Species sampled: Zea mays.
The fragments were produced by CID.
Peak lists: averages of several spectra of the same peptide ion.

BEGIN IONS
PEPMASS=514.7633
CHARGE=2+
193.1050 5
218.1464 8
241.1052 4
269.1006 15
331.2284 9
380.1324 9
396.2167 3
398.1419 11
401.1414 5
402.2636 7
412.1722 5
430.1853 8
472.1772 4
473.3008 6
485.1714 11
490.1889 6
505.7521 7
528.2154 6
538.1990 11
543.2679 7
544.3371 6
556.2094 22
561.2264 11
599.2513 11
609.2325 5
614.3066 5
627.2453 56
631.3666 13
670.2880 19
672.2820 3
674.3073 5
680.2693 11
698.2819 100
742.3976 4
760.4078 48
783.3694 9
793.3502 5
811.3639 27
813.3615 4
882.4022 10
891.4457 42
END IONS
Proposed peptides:
- HMESAAALAK [0.99]
Modifications: none; Elemental formula: C43H73N13O14S; Intensity explained: 87%; Bond coverage: 9 of 9
Peak annotations: {"y2": 218.15, "a2": 241.11, "b2": 269.10, "y3": 331.23, "b3-H2O": 380.13, "b3": 398.14, "y4": 402.26, "y5": 473.30, "b4": 485.17, "p-H2O^2": 505.75, "a5": 528.22, "b5-H2O": 538.20, "y6": 544.34, "b5": 556.21, "a6": 599.25, "b6-H2O": 609.23, "b6": 627.25, "y7": 631.37, "a7": 670.29, "b7-H2O": 680.27, "b7": 698.28, "y8-H2O": 742.40, "y8": 760.41, "a8": 783.37, "b8-H2O": 793.35, "b8": 811.36, "b9": 882.40, "y9": 891.45}